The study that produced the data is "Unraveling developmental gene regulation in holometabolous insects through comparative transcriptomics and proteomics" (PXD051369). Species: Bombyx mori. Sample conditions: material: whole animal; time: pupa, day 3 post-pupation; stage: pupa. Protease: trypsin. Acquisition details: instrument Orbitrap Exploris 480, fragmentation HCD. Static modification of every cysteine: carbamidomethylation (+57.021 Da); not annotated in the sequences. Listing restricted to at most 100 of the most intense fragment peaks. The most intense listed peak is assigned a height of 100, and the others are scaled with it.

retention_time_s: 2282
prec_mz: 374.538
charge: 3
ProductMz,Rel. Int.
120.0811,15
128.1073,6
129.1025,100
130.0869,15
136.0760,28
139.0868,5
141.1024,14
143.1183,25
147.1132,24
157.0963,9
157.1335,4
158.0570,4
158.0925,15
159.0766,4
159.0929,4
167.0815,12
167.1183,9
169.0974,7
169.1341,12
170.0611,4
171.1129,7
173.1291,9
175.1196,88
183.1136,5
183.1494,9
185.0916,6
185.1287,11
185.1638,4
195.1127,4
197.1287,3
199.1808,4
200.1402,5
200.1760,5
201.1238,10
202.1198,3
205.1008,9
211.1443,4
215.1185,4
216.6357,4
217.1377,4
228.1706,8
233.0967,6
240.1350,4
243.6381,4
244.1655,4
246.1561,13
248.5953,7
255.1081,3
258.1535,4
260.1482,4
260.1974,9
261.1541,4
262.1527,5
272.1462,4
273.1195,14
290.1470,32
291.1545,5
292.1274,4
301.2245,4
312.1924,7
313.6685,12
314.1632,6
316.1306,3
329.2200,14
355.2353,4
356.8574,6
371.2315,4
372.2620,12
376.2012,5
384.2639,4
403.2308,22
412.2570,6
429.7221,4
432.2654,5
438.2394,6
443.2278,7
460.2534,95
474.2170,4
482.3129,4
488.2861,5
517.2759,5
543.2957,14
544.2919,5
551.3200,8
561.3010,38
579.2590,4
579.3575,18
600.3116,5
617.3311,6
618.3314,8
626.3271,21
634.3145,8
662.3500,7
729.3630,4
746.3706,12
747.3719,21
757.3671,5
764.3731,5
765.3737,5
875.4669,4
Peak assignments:
m/z 175.1196: y1
m/z 290.1470: y2
m/z 403.2308: y3
m/z 202.1198: y3++
m/z 228.1706: b2
m/z 329.2200: b3
m/z 460.2534: b4
m/z 561.3010: b5
m/z 662.3500: b6
m/z 158.0925: y1-NH3
m/z 273.1195: y2-NH3
m/z 211.1443: b2-NH3
m/z 312.1924: b3-NH3
m/z 443.2278: b4-NH3
m/z 543.2957: b5-H2O
m/z 272.1462: b5-H2O++
m/z 200.1760: a2
m/z 301.2245: a3
m/z 432.2654: a4
First choice: KVTMTTGLDR, near certain
Chemical formula: C46H84N14O16S; Calculated mass: 1120.5910 Da; Share of listed intensity explained: 35%; Bonds covered: 8 of 9; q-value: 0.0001; Measured neutral mass: 1120.592 Da